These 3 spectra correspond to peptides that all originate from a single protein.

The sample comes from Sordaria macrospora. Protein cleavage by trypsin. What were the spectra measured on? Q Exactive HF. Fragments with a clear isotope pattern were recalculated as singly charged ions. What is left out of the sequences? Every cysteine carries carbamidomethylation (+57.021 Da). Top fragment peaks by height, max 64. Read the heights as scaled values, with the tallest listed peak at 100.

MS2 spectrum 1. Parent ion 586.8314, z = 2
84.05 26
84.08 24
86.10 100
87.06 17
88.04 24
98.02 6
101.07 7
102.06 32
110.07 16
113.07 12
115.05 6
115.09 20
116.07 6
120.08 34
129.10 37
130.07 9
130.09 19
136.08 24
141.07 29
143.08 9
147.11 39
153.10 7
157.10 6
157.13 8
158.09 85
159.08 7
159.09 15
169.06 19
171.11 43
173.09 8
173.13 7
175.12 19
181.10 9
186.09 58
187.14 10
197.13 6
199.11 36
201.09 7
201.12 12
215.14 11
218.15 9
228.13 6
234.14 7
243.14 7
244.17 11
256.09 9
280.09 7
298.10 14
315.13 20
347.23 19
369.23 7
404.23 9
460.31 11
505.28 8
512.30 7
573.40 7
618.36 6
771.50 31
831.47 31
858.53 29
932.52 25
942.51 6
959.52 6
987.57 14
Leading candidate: NAESPTLLSLK, 99%
What each peak is: 147.11 (y1+), 347.23 (y3+), 460.31 (y4+), 573.40 (y5+), 771.50 (y7+), 858.53 (y8+), 987.57 (y9+), 186.09 (b2+), 315.13 (b3+), 129.10 (y1-H2O+), 130.09 (y1-NH3+), 169.06 (b2-NH3+), 298.10 (b3-NH3+), 87.06 (a1+), 158.09 (a2+), 171.11 (internal-PT-CO), 173.09 (internal-AE-CO), 173.13 (internal-LS-CO), 181.10 (internal-PT-H2O), 187.14 (internal-TL-CO), 197.13 (internal-TL-H2O), 199.11 (internal-PT), 201.09 (internal-AE), 201.12 (internal-LS), 215.14 (internal-TL), 512.30 (internal-PTLLS), 84.05 (imm(E-H2O)), 84.08 (imm(K-NH3)), 86.10 (imm(L/I)), 102.06 (imm(E))

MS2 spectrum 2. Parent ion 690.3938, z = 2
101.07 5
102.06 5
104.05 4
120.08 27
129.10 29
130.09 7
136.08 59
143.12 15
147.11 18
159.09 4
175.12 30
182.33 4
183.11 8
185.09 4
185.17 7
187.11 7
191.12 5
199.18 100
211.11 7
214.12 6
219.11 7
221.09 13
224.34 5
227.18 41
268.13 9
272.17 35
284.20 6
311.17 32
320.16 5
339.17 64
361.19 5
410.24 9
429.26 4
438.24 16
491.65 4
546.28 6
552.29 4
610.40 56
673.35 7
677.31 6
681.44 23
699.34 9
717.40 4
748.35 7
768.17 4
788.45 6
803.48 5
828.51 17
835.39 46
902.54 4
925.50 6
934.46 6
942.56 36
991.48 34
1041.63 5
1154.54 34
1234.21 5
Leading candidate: (-17.03)-QVGAVNFAPLKPR, 99%
What each peak is: 175.12 (y1+), 272.17 (y2+), 610.40 (y5+), 681.44 (y6+), 828.51 (y7+), 942.56 (y8+), 1041.63 (y9+), 211.11 (b2+), 268.13 (b3+), 339.17 (b4+), 438.24 (b5+), 699.34 (b7+), 183.11 (a2+), 311.17 (a4+), 410.24 (a5+), 101.07 (imm(Q)), 120.08 (imm(F))

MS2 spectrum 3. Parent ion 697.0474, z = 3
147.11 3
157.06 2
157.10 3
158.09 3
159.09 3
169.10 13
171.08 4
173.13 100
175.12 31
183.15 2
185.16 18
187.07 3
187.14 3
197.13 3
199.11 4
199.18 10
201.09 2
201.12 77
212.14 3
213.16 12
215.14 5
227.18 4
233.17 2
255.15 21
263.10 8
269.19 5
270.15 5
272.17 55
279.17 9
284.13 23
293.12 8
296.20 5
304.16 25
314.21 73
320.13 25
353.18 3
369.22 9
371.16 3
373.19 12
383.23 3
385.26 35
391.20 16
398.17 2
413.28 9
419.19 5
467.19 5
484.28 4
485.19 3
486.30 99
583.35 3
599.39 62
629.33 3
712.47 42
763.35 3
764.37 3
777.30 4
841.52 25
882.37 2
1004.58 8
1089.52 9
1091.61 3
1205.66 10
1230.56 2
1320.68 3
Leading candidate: SILVTSPADGGSYELITLPR, 99%
What each peak is: 175.12 (y1+), 272.17 (y2+), 385.26 (y3+), 486.30 (y4+), 599.39 (y5+), 712.47 (y6+), 841.52 (y7+), 1004.58 (y8+), 1091.61 (y9+), 1205.66 (y11+), 1320.68 (y12+), 201.12 (b2+), 314.21 (b3+), 413.28 (b4+), 158.09 (y1-NH3+), 255.15 (y2-NH3+), 296.20 (b3-H2O+), 583.35 (b6-H2O+), 173.13 (a2+), 169.10 (internal-PA), 185.16 (internal-LV-CO), 187.07 (internal-AD), 187.14 (internal-IT-CO), 197.13 (internal-IT-H2O), 199.18 (internal-IL-CO), 213.16 (internal-LV), 215.14 (internal-IT), 227.18 (internal-IL), 284.13 (internal-PAD), 293.12 (internal-YE), 371.16 (internal-SPAD), 398.17 (internal-PADGG)

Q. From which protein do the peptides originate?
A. Coatomer subunit alpha (SMACR_03535, A0A8S8ZZB5).

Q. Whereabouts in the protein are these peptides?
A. NAESPTLLSLK (360-370), SILVTSPADGGSYELITLPR (390-409), QVGAVNFAPLKPR (943-955).

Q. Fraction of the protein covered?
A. That is 44 of 1223 residues, so 4%.